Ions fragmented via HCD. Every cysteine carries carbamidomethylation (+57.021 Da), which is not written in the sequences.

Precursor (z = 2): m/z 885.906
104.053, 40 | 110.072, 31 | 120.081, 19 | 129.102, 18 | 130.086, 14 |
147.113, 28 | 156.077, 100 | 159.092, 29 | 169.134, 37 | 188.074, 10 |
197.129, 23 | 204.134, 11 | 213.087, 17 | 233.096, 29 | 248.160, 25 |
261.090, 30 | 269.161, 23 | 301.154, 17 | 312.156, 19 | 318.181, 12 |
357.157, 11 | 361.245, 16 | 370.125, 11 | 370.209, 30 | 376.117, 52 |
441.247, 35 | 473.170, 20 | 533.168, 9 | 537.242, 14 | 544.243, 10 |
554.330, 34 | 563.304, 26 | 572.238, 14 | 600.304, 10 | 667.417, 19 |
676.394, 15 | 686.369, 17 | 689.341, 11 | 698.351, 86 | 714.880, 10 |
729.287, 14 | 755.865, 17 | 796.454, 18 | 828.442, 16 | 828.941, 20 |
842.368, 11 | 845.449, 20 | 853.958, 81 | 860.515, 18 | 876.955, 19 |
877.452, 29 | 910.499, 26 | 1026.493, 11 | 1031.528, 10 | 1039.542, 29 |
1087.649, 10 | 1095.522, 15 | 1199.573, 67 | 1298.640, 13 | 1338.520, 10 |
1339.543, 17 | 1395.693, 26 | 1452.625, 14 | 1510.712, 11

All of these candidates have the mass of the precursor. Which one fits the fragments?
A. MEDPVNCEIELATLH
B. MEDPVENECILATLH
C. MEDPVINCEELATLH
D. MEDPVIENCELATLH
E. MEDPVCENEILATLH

E - MEDPVCENEILATLH. b and y ions matched to peaks: 16 for A, 16 for B, 15 for C, 15 for D and 19 for E.

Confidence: 99%
Explained peaks: 156.077 y1, 269.161 y2, 370.209 y3, 441.247 y4, 554.330 y5, 667.417 y6, 796.454 y7, 910.499 y8, 1039.542 y9, 1199.573 y10, 1298.640 y11, 1395.693 y12, 698.351 y12++, 1510.712 y13, 755.865 y13++, 261.090 b2, 376.117 b3, 473.170 b4, 572.238 b5, 689.341 y12-H2O++, 233.096 a2, 544.243 a5, 169.134 internal PV-CO, 197.129 internal PV, 213.087 internal DP, 312.156 internal DPV, 357.157 internal PVC, 533.168 internal CENE, 729.287 internal PVCENE, 104.053 Imm-M, 110.072 Imm-H